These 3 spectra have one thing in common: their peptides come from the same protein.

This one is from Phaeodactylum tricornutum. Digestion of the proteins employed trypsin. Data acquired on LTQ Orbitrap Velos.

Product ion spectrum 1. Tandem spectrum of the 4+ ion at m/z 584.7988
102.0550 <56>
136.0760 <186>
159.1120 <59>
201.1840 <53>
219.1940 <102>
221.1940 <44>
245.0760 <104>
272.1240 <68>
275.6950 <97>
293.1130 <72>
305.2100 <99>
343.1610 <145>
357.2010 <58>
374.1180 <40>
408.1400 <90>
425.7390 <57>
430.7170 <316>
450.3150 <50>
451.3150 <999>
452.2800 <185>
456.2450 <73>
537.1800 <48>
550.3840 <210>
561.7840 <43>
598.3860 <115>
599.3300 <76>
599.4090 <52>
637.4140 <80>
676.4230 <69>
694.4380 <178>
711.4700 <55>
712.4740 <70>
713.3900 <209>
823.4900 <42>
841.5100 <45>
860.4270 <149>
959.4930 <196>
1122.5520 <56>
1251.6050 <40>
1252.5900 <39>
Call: (itraq8)-FFNM(ox)VYEDEFGSVK(itraq8)
Posterior probability: 99%
Interpreted peaks:
| m/z | ion |
|---|---|
| 451.3150 | y_1 |
| 550.3840 | y_2 |
| 275.6950 | y_2 2+ |
| 637.4140 | y_3 |
| 694.4380 | y_4 |
| 841.5100 | y_5 |
| 452.2800 | b_1 |
| 713.3900 | b_3 |
| 860.4270 | b_4 |
| 959.4930 | b_5 |
| 1122.5520 | b_6 |
| 1251.6050 | b_7 |
| 676.4230 | y_4-H2O |
| 823.4900 | y_5-H2O |
| 245.0760 | internal ED |
| 293.1130 | internal YE |
| 374.1180 | internal EDE |
| 408.1400 | internal YED |
| 537.1800 | internal YEDE |
| 102.0550 | Imm-E |
| 136.0760 | Imm-Y |
| 305.2100 | whole tag |

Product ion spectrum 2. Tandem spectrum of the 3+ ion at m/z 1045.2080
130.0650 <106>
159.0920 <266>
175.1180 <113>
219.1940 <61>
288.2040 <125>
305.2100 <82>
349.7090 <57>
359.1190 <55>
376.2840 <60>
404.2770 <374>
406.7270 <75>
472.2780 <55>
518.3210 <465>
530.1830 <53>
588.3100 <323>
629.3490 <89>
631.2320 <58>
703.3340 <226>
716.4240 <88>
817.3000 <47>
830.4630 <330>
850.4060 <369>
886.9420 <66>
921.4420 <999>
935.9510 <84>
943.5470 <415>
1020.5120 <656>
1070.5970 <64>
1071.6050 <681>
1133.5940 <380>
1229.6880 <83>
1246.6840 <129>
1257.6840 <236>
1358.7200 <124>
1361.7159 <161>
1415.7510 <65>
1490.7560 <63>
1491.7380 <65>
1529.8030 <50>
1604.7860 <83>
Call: (itraq8)-VNPTNIQWTGNNEDLLVAFDNGEIR
Posterior probability: 99%
Interpreted peaks:
| m/z | ion |
|---|---|
| 175.1180 | y_1 |
| 288.2040 | y_2 |
| 588.3100 | y_5 |
| 703.3340 | y_6 |
| 850.4060 | y_7 |
| 921.4420 | y_8 |
| 1020.5120 | y_9 |
| 1133.5940 | y_10 |
| 1246.6840 | y_11 |
| 1361.7159 | y_12 |
| 1490.7560 | y_13 |
| 1604.7860 | y_14 |
| 404.2770 | b_1 |
| 518.3210 | b_2 |
| 716.4240 | b_4 |
| 830.4630 | b_5 |
| 943.5470 | b_6 |
| 1071.6050 | b_7 |
| 1257.6840 | b_8 |
| 1358.7200 | b_9 |
| 1415.7510 | b_10 |
| 1529.8030 | b_11 |
| 376.2840 | a_1 |
| 1229.6880 | a_8 |
| 359.1190 | internal NED |
| 159.0920 | Imm-W |
| 305.2100 | whole tag |

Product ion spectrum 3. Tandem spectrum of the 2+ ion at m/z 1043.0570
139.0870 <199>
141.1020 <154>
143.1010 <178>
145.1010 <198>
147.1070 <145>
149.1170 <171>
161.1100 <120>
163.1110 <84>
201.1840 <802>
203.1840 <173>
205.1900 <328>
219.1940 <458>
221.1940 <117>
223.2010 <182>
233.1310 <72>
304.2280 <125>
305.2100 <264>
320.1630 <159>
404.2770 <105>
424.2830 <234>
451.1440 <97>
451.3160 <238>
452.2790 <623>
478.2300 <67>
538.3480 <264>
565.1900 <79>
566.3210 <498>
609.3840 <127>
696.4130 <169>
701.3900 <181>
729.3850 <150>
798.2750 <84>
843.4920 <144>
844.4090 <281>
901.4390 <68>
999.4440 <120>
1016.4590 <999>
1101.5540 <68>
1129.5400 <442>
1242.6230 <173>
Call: (itraq8)-FNYDGDLLFSASK(itraq8)
Posterior probability: 99%
Interpreted peaks:
| m/z | ion |
|---|---|
| 451.3160 | y_1 |
| 538.3480 | y_2 |
| 609.3840 | y_3 |
| 696.4130 | y_4 |
| 452.2790 | b_1 |
| 566.3210 | b_2 |
| 729.3850 | b_3 |
| 844.4090 | b_4 |
| 901.4390 | b_5 |
| 1016.4590 | b_6 |
| 1129.5400 | b_7 |
| 1242.6230 | b_8 |
| 424.2830 | a_1 |
| 701.3900 | a_3 |
| 1101.5540 | a_7 |
| 451.1440 | internal YDGD |
| 305.2100 | whole tag |

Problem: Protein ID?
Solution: Serine-threonine kinase receptor-associated protein (PTTT1_LOCUS19441, A0A8J9SUN8).

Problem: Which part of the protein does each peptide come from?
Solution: FNYDGDLLFSASK (17-29), VNPTNIQWTGNNEDLLVAFDNGEIR (150-174), FFNMVYEDEFGSVK (272-285).

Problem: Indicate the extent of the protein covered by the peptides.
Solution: They account for 52 of the protein's 293 residues (18%).